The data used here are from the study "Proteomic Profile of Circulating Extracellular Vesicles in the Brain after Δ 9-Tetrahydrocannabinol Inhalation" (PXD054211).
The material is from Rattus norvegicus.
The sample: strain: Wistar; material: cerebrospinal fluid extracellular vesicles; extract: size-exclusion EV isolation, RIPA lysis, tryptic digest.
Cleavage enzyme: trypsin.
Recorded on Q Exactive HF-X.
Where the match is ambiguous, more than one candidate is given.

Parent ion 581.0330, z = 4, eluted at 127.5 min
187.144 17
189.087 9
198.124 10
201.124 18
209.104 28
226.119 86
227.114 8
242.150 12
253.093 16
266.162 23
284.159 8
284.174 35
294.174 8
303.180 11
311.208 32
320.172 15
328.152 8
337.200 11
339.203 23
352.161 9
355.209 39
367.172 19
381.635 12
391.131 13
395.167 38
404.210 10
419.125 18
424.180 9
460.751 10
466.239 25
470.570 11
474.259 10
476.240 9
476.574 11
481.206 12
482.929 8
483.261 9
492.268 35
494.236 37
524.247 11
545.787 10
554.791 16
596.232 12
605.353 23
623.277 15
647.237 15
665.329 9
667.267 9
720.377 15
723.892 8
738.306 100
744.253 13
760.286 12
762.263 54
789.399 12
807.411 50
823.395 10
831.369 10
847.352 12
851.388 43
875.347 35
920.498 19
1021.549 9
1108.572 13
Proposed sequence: AADHVEDLPGALSTLSDLHAHK + an aluminium ion in place of three protons (+23.958 Da) (site open)
ID confidence: fairly confident, 90%
Identified fragments:
internal ST: 189.087
internal LS: 201.124
internal HA: 209.104
internal PGA: 226.119
internal GAL: 242.150
internal DH: 253.093
y(2)-H2O: 266.162
y(2): 284.174
y(5) 2+: 303.180
y(3)-H2O: 337.200
internal LPGA: 339.203
internal DHV: 352.161
y(3): 355.209
a(4): 367.172
b(7) 2+: 381.635
b(4): 395.167
y(7) 2+: 404.210
y(8) 2+: 460.751
a(5): 466.239
y(4)-H2O: 474.259
internal DHVE: 481.206
y(14) 3+: 482.929
y(14) 3+ isotope: 483.261
y(4): 492.268
b(5): 494.236
y(10)-H2O 2+: 545.787
y(10) 2+: 554.791
y(5): 605.353
b(6): 623.277
y(6): 720.377
y(14) 2+: 723.892
b(7)-H2O: 744.253
b(7): 762.263
y(7)-H2O: 789.399
y(7): 807.411
a(8): 847.352
b(8): 875.347
y(8): 920.498
y(9): 1021.549
y(10): 1108.572